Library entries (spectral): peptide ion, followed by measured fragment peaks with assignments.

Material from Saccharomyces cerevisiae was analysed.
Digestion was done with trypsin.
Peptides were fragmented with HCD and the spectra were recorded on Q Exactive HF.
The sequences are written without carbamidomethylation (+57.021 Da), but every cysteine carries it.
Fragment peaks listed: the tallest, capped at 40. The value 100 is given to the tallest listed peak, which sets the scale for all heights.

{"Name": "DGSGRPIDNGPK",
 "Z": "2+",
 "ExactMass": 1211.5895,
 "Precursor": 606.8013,
 "mz": [110.07, 129.10, 130.09, 136.08, 141.10, 143.12, 147.11, 156.08, 166.06, 169.10, 175.12, 197.13, 201.12, 226.15, 235.12, 244.17, 251.15, 253.13, 294.18, 301.19, 398.20, 415.23, 473.21, 540.78, 549.29, 588.32, 589.29, 597.34, 597.79, 598.29, 683.35, 740.40, 798.37, 855.44, 905.46, 912.42, 941.44, 963.49, 969.44, 970.43],
 "height": [63.5, 100.0, 20.6, 9.1, 12.0, 8.9, 37.7, 13.3, 8.6, 10.7, 22.2, 12.0, 9.4, 21.8, 14.4, 26.6, 10.7, 18.6, 9.1, 18.1, 12.2, 50.9, 12.3, 13.4, 81.1, 15.3, 21.0, 8.4, 24.1, 46.5, 21.1, 25.6, 57.2, 8.7, 14.2, 10.0, 9.1, 16.2, 34.3, 10.3],
 "ann": ["", "y1-H2O", "y1-NH3", "", "", "", "y1", "", "", "", "", "", "", "y2-H2O", "", "y2", "", "", "", "y3", "y4-NH3", "y4", "b5", "y11-NH3++", "y11++", "", "", "", "precursor-H2O++", "precursor-NH3++", "b7", "y7", "b8", "", "", "b9", "a10", "", "b10", ""]}
Assignment confidence: 0.99

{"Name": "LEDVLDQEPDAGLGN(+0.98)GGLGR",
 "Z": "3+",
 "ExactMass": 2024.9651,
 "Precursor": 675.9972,
 "mz": [110.07, 120.08, 129.10, 136.08, 143.12, 147.11, 159.11, 173.13, 183.15, 187.11, 187.14, 201.12, 203.10, 211.14, 213.09, 215.14, 228.13, 229.12, 243.13, 258.15, 284.13, 298.18, 342.20, 358.16, 372.12, 379.20, 425.24, 443.26, 457.23, 459.27, 471.19, 542.77, 574.29, 631.32, 639.38, 744.40, 801.42, 872.46, 876.42, 1084.54],
 "height": [10.8, 23.6, 23.1, 19.2, 16.8, 8.4, 11.8, 11.8, 10.6, 13.6, 14.6, 12.5, 9.5, 8.7, 17.8, 27.0, 8.6, 17.1, 13.1, 9.4, 8.2, 8.3, 12.7, 16.3, 15.7, 8.1, 9.0, 8.7, 13.0, 37.6, 14.8, 12.7, 22.9, 100.0, 8.4, 11.7, 22.6, 12.9, 10.6, 17.0],
 "ann": ["", "", "", "", "", "", "", "", "", "", "", "int. LD-CO", "", "", "int. PD", "a2", "int. GLG", "int. LD", "b2", "", "int. PDA", "", "", "b3", "", "", "", "", "b4", "y5", "", "y12++", "y6", "y7", "", "y8", "y9", "y10", "", "y12"]}
Assignment confidence: 0.99